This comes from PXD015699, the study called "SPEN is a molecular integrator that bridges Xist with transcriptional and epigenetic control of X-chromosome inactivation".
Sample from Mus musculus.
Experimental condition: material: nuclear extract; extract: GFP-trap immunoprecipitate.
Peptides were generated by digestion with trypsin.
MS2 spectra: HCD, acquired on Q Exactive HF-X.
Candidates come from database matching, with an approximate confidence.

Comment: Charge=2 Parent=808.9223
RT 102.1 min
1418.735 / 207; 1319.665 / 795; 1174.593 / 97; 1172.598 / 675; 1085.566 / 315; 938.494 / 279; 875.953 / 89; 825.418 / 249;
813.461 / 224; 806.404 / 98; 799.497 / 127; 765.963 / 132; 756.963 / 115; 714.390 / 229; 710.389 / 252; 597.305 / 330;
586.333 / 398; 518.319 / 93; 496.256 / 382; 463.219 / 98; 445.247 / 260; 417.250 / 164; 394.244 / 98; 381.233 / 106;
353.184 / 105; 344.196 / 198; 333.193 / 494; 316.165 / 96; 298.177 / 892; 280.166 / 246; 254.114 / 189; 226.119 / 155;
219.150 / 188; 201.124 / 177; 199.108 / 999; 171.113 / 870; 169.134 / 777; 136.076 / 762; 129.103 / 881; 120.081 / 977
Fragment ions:
m/z 333.193: y2
m/z 496.256: y3
m/z 597.305: y4
m/z 710.389: y5
m/z 825.418: y6
m/z 938.494: y7
m/z 1085.566: y8
m/z 1172.598: y9
m/z 1319.665: y10
m/z 1418.735: y11
m/z 199.108: b2
m/z 298.177: b3
m/z 445.247: b4
m/z 129.103: y1-H2O
m/z 316.165: y2-NH3
m/z 280.166: b3-H2O
m/z 171.113: a2
m/z 417.250: a4
m/z 344.196: internal PVF
m/z 463.219: internal SFLD
m/z 120.081: immonium F
m/z 136.076: immonium Y
Leading candidate: TPVFSFLDLTYWK
Conf.: high
Also possible: none found
Modified residues: none
Formula: C81H113N15O20
Theoretical neutral mass: 1615.8286 Da
Bond coverage: 10 of 12
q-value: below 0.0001
Protein match: SIN3-HDAC complex-associated factor (Sinhcaf, Q8C8M1)
Order not fixed by the main ion series: T1-P2, W12-K13